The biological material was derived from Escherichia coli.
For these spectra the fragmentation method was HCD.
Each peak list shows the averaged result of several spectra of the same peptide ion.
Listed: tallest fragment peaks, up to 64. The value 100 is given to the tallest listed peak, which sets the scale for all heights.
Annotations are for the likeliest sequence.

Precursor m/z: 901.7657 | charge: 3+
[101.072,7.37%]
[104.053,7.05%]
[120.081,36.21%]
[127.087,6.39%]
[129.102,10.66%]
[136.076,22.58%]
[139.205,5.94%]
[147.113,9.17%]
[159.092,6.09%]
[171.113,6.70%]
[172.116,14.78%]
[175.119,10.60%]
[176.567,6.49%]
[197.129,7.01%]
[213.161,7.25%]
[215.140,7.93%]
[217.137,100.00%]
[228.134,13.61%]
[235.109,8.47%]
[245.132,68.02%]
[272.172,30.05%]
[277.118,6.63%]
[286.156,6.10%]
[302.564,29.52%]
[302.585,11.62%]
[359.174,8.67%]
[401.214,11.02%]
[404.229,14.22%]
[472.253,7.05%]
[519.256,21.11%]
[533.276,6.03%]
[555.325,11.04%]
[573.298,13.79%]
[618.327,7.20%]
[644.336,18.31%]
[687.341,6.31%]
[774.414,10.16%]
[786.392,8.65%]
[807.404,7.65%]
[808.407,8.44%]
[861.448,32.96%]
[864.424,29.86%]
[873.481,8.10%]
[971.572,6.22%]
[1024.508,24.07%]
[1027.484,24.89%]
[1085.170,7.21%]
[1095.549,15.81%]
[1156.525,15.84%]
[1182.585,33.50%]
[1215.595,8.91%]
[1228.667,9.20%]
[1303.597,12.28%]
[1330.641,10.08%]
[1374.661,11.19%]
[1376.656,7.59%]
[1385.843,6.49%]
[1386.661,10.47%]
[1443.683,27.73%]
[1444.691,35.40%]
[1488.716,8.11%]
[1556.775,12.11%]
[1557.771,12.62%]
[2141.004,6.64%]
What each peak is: immonium F = 120.081 | y2 = 272.172 | y8 = 864.424 | y9 = 1027.484 | immonium Y = 136.076 | y6 = 644.336 | y10 = 1156.525 | y5 = 573.298 | y3 = 401.214 | y1 = 175.119 | b11 = 1215.595 | y13 = 1488.716 | y7 = 807.404 | y4 = 472.253 | b2 = 286.156 | immonium W = 159.092
Best candidate: VWDSVLSEEAVLAF[Deamidated]EYGYATAEPR (very strong)
Formula: C124H179N27O41
Intensity explained: 26%
Bonds covered: 12 of 23
Protein match: 2-oxoglutarate dehydrogenase E1 component (sucA, P0AFG3)
Protein positions: 654-677
Organism: Escherichia coli